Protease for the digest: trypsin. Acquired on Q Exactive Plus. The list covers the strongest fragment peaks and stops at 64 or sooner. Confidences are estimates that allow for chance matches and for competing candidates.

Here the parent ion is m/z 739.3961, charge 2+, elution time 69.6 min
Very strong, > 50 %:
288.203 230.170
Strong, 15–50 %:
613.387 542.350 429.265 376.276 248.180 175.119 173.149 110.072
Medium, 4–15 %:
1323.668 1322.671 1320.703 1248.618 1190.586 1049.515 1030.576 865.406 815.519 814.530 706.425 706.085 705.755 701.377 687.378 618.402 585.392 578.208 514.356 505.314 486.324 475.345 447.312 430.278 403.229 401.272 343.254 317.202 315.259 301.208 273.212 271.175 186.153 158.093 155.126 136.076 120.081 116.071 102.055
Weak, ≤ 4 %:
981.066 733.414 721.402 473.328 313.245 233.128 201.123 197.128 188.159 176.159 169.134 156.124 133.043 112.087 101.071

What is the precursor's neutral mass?
The m/z less the proton mass (1.00728), all multiplied by 2, is 1476.778 Da.

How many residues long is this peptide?
Number of residues: 11.

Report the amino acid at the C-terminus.
Arginine [R].

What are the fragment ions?
y1 +R = 175.119, y2 +L = 288.203, y3 +D = 403.229, y7 = 865.406, b1 +(tmt)-A = 301.208, b2 +Q = 429.265, b3 +L = 542.350, b4 +A = 613.387, b9 = 1190.586, y1-NH3 = 158.093, y2-NH3 = 271.175, a1 = 273.212, a2 = 401.272, a3 = 514.356, a4 = 585.392, int PYSDD = 578.208, immonium Q = 101.071, immonium R-NH3 = 112.087, immonium Y = 136.076, tag ion = 230.170

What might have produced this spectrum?
(tmt)-AQLAPYSDDLR
Confidence in the match: 99%

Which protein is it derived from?
Apolipoprotein A-I (APOA1, P02648), residues 184 to 194.

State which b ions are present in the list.
b1, b2, b3, b4 and b9.